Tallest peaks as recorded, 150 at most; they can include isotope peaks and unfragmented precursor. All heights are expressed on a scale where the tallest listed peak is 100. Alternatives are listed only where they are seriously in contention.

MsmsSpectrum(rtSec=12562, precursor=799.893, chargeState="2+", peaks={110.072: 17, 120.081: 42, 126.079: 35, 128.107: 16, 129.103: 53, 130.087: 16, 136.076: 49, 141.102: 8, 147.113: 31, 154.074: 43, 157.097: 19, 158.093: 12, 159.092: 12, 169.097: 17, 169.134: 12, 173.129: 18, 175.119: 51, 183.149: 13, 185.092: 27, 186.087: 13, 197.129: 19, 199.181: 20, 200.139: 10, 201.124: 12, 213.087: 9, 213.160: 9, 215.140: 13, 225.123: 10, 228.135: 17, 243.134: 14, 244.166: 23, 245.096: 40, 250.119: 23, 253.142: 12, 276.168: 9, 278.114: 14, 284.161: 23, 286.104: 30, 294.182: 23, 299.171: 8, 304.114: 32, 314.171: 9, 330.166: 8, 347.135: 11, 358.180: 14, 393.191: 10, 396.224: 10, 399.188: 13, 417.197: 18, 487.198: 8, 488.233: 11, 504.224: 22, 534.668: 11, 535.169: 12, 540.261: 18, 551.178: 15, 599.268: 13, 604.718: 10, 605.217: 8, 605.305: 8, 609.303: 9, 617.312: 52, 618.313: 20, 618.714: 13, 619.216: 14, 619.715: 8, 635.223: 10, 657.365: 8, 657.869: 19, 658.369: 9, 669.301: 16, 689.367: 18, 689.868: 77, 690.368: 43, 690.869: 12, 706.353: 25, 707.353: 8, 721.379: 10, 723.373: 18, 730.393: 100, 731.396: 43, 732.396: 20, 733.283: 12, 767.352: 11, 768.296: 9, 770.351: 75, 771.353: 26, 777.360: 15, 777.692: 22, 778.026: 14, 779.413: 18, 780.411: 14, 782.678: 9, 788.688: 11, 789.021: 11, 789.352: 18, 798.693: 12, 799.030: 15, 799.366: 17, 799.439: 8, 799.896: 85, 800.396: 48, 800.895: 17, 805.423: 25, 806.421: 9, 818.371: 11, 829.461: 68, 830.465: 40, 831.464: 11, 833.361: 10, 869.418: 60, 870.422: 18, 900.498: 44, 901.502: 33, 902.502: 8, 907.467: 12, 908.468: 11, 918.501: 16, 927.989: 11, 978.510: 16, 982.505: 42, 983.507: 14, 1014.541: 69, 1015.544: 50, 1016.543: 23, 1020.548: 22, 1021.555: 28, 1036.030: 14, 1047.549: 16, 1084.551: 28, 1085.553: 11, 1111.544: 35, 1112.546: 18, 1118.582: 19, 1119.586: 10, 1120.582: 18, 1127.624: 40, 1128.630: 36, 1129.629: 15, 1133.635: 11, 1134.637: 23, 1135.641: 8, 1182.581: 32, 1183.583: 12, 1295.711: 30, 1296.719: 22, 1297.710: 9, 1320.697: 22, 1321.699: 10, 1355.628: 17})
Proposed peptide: SSELAELVTEFM[+15.9949]AR
Estimated confidence: confident
Backbone bonds with an ion: 10 of 13; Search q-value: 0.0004; Protein match: tRNA (32-2'-O)-methyltransferase regulator THADA (THADA, Q9VWB9); Residues: 1084-1097; Precursor neutral mass: 1597.771 Da; Residues whose order the peaks leave open: S1-E3, M12-A13
Interpreted peaks: 770.351 y6, 869.418 y7, 175.119 y1, 120.081 Imm-F, 982.505 y8, 1111.544 y9, 1182.581 y10, 304.114 b3, 286.104 b3-H2O, 771.353 y6 isotope, 706.353 y6-CH4SO, 805.423 y7-CH4SO, 1118.582 y10-CH4SO, 870.422 y7 isotope, 417.197 b4, 540.261 y4, 1112.546 y9 isotope, 1047.549 y9-CH4SO, 918.501 y8-CH4SO, 669.301 y5, 983.507 y8 isotope, 599.268 b6-H2O, 399.188 b4-H2O, 1183.583 y10 isotope, 158.093 y1-NH3, 488.233 b5, 393.191 y3, 1119.586 y10-CH4SO isotope, 806.421 y7-CH4SO isotope, 314.171 internal ELA, 330.166 internal SEL, 707.353 y6-CH4SO isotope, 605.305 y5-CH4SO

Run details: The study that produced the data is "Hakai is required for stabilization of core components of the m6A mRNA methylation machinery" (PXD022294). Organism(s): Drosophila melanogaster. The sample: strain: S2R+; material: cells; genotype: control knockdown (lacZ dsRNA). Digestion enzyme: trypsin. How were the spectra acquired? On Q Exactive Plus, using HCD.